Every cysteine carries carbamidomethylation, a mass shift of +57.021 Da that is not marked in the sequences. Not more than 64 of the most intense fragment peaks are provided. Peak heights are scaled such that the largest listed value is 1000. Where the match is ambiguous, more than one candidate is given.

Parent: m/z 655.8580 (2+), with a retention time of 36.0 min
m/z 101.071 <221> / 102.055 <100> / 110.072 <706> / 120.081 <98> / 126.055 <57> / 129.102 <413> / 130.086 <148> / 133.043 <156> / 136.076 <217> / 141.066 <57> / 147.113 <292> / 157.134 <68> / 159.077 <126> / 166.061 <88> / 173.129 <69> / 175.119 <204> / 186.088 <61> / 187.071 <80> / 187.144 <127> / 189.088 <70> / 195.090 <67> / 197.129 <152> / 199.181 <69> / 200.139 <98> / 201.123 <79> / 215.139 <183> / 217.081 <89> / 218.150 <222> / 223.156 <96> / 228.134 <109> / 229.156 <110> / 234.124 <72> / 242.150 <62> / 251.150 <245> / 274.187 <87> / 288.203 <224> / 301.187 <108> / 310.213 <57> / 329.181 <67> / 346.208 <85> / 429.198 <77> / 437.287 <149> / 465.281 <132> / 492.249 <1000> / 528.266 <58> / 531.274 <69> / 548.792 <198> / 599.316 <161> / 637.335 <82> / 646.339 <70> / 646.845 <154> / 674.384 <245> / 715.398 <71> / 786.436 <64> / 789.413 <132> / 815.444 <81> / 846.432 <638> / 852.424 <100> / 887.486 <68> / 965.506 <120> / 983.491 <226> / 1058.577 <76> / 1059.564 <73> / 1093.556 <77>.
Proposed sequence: ITIHGN(+0.98)GTGLQAK
P(correct): 0.99
Modified residues: deamidation on N6; Precursor mass error: +1.9 ppm; Backbone bonds with an ion: 10 of 12; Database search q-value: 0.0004; From protein: Transketolase (GL50803_009704, A8BVD3); Organism: Giardia intestinalis; Measured neutral mass: 1309.701 Da; Residues whose order the peaks leave open: G7-G9
Fragment assignments: 101.071 (Imm-Q), 110.072 (Imm-H), 129.102 (y1-H2O), 130.086 (y1-NH3), 141.066 (int GT-H2O), 147.113 (y1), 159.077 (int GT), 187.144 (a2), 197.129 (b2-H2O), 200.139 (y2-H2O), 201.123 (y2-NH3), 215.139 (b2), 218.150 (y2), 223.156 (int IH-CO), 242.150 (int LQ), 251.150 (int IH), 310.213 (b3-H2O), 329.181 (y3-NH3), 346.208 (y3), 437.287 (a4), 465.281 (b4), 492.249 (y10++), 548.792 (y11++), 599.316 (y12++), 637.335 (b6), 646.845 (parent-H2O++), 674.384 (y7), 789.413 (y8), 846.432 (y9), 852.424 (b9), 965.506 (b10), 983.491 (y10), 1093.556 (b11)

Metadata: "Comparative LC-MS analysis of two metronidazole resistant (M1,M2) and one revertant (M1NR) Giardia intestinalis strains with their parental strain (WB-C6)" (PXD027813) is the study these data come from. Sample organism: Giardia lamblia ATCC 50803. Sample conditions: material: trophozoite cells; medium: TYI-S-33; strain: WB-C6; genotype: parental, metronidazole sensitive. Cleaved with trypsin. Which instrument and fragmentation? Q Exactive Plus and HCD.